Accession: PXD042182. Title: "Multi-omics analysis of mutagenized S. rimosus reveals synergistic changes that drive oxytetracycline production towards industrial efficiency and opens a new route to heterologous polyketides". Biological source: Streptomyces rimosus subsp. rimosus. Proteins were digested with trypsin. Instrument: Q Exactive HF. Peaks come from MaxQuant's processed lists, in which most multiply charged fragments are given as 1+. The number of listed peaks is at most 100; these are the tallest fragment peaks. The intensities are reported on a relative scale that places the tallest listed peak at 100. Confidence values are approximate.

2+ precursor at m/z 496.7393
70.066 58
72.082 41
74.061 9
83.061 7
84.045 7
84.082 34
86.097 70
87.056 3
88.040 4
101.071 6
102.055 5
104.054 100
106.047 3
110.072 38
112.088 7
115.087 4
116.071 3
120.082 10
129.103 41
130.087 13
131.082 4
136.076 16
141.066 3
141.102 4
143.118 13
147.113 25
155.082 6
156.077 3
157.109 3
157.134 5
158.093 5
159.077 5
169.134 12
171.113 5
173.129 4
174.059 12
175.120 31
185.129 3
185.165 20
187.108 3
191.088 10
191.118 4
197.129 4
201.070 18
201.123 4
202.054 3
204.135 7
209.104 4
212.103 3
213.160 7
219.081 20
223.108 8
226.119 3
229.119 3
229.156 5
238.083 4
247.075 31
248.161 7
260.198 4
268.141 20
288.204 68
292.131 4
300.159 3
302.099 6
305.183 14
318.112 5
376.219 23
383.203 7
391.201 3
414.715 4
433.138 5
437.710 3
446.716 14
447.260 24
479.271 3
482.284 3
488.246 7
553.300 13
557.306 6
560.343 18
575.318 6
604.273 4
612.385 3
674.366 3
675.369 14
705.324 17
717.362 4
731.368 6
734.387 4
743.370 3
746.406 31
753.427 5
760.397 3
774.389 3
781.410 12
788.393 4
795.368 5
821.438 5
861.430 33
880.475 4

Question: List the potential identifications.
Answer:
#1 MDADIAAGTK	0.99

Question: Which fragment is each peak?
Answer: 74.061 [imm. T], 84.082 [imm. K-NH3], 86.097 [imm. L/I], 88.040 [imm. D], 104.054 [imm. M], 129.103 [y1-H2O], 130.087 [y1-NH3], 147.113 [y1], 219.081 [a2], 247.075 [b2], 248.161 [y2], 300.159 [internal ADI], 302.099 [internal DAD], 305.183 [y3], 318.112 [b3], 376.219 [y4], 433.138 [b4], 447.260 [y5], 560.343 [y6], 675.369 [y7], 746.406 [y8], 861.430 [y9]

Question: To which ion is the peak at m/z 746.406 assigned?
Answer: Ion y8 is the peak at m/z 746.406: the last 8 residues (ADIAAGTK), charge 1+.

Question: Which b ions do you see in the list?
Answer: b2, b3 and b4.

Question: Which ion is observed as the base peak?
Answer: The peak at m/z 104.054 is assigned to imm. M, which represents the immonium ion of methionine.